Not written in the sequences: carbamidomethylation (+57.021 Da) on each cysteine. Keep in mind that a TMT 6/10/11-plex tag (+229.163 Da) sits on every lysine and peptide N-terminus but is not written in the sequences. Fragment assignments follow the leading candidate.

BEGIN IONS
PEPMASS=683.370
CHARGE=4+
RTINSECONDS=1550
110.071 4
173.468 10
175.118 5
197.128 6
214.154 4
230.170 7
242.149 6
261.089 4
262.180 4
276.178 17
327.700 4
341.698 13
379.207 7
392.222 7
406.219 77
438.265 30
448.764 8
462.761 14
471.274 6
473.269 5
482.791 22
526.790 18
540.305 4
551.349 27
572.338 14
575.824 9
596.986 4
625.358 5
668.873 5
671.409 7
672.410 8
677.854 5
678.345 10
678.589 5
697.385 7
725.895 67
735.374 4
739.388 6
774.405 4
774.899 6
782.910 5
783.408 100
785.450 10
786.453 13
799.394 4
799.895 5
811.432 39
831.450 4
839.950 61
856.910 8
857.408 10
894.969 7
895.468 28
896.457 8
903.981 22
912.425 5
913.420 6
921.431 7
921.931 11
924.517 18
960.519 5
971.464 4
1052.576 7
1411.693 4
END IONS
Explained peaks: [(110.07, "imm. H"), (175.12, "y1"), (214.15, "internal-IQ-CO"), (230.17, "cleaved tag"), (242.15, "internal-IQ"), (261.09, "internal-ME"), (276.18, "b3++"), (341.70, "b4++"), (379.21, "y3"), (406.22, "b5++"), (438.27, "b2"), (462.76, "b6++"), (482.79, "y6++"), (526.79, "b7++"), (540.31, "y7++"), (551.35, "b3"), (575.82, "y8++"), (625.36, "y9++"), (668.87, "y10++"), (697.39, "y11++"), (725.90, "y12++"), (774.41, "y13-H2O++"), (774.90, "y13-NH3++"), (783.41, "y13++"), (811.43, "b5"), (839.95, "y14++"), (894.97, "y15-H2O++"), (895.47, "y15-NH3++"), (903.98, "y15++"), (924.52, "b6"), (960.52, "y16++"), (1052.58, "b7")]
Proposed sequence: AHLMEIQIN(+0.98)GGSVADKVEFGR
Estimated confidence: confident
Modified residues: deamidation on N9
Elemental formula: C114[13C]8H198N30[15N]2O36S
Matched intensity: 75%
Backbone bonds with an ion: 16 of 20
Protein: Large ribosomal subunit protein uL3 (CTHT_0004490, G0RXW1)
Position in protein: 177-197

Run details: Sample organism: Thermochaetoides thermophila. Conditions of this sample: strain: CGMCC 3.17990; material: mycelium; medium: CCM medium; time: 3 days growth; temperature: 30, 50 and 55 °C mixed in one TMT set; fraction: 5. enzyme=trypsin. Acquisition details: instrument Q Exactive Plus, fragmentation HCD.